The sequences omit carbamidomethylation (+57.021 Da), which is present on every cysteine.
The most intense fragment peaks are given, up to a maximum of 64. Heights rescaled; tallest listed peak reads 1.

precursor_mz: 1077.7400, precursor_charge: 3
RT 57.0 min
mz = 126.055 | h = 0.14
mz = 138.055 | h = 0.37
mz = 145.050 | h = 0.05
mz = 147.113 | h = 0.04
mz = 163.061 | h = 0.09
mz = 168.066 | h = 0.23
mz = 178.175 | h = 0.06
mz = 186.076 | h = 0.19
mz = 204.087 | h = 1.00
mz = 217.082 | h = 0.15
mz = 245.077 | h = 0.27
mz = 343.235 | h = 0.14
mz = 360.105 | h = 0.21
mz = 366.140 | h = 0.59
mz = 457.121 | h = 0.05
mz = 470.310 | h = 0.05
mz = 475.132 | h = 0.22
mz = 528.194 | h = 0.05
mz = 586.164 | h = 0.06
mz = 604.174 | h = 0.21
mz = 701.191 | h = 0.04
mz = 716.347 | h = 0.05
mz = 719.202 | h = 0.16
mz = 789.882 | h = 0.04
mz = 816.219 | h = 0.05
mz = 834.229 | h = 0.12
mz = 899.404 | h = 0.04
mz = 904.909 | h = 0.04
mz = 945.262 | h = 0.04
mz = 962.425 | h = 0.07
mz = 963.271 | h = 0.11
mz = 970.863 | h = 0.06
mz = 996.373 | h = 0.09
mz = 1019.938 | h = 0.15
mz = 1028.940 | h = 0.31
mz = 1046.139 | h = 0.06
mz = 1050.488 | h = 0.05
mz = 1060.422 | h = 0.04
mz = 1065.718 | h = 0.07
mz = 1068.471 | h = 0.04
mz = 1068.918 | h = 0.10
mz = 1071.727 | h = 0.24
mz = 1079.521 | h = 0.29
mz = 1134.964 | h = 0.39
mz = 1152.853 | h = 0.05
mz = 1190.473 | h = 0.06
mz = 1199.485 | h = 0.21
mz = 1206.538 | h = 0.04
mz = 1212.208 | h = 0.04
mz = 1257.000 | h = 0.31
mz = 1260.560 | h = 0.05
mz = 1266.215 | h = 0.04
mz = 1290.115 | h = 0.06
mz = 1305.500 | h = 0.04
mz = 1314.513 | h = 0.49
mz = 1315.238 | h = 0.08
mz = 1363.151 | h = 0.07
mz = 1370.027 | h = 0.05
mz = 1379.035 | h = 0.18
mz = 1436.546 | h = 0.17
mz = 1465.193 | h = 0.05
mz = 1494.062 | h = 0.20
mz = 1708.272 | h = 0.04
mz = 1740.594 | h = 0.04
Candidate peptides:
1. DEDDEDDEDDDDDDFDEEETEEKVPVK: 99%
Molecular formula: C128H183N29O69 | Share of listed intensity explained: 51% | Bonds covered: 14 of 26 | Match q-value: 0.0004 | Protein: Nucleophosmin (Npm1, Q61937) | Location: 166-192 | Organism: Mus musculus | Precursor neutral mass: 3230.198 Da | Cleavage: one end was not made by the enzyme | Stretches of unproven order: D1-E2, D16-V24, P25-V26
Matched peaks: 147.113 is y1+ | 217.082 is a2+ | 245.077 is b2+ | 343.235 is y3+ | 360.105 is b3+ | 457.121 is b4-H2O+ | 475.132 is b4+ | 586.164 is b5-H2O+ | 604.174 is b5+ | 701.191 is b6-H2O+ | 716.347 is y12++ | 719.202 is b6+ | 789.882 is y13++ | 816.219 is b7-H2O+ | 834.229 is b7+ | 904.909 is y15++ | 945.262 is b8-H2O+ | 962.425 is y16++ | 963.271 is b8+ | 996.373 is y25+++ | 1019.938 is y17++ | 1071.727 is parent-H2O+++ | 1134.964 is y19++ | 1190.473 is y20-H2O++ | 1199.485 is y20++ | 1257.000 is y21++ | 1305.500 is y22-H2O++ | 1314.513 is y22++ | 1370.027 is y23-H2O++ | 1379.035 is y23++ | 1436.546 is y24++ | 1494.062 is y25++

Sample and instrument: Sample details: organism: Mus musculus; material: brain; treatment: sialidase. Enzyme: trypsin. Instrument and fragmentation method: Orbitrap Fusion Lumos, HCD.